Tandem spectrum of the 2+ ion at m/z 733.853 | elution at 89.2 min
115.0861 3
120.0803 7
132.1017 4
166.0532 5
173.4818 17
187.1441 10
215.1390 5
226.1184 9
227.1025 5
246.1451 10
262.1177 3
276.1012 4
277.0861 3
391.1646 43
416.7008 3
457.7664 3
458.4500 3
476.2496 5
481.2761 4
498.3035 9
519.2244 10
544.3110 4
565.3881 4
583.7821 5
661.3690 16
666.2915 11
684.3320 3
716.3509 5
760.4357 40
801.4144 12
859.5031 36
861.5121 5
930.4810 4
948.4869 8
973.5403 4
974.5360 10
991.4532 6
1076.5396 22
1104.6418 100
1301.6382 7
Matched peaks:
- y1, 166.0532
- y3, 391.1646
- y4, 519.2244
- y5, 666.2915
- y8, 991.4532
- b2, 215.1390
- b4, 476.2496
- b7, 801.4144
- b8, 948.4869
- b9, 1076.5396
- y2-H2O, 276.1012
- y2-NH3, 277.0861
- b6-H2O, 684.3320
- a2, 187.1441
- immonium F, 120.0803
First choice: TIFNPEVFQPQM[+15.9949]
P(correct): 99%
Next best: none found
Monoisotopic mass: 1465.6912 Da; Bonds covered: 6 of 11; Organism: Homo sapiens; Residues the ladder does not order: T1-I2, F3-N4, P5-V7, P10-Q11

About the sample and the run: The sample derives from Homo sapiens. Recorded for this sample: run type: fraction series; strain: SK-N-MC expressing HLA-A*02:01; material: cells; health: Ewing sarcoma; treatment: untreated; extract: HLA class I peptides (bb7.2 immunoprecipitation); fraction: 1. Was there a digestion step? No, the peptides were measured without protease treatment. Instrument used: Orbitrap Fusion.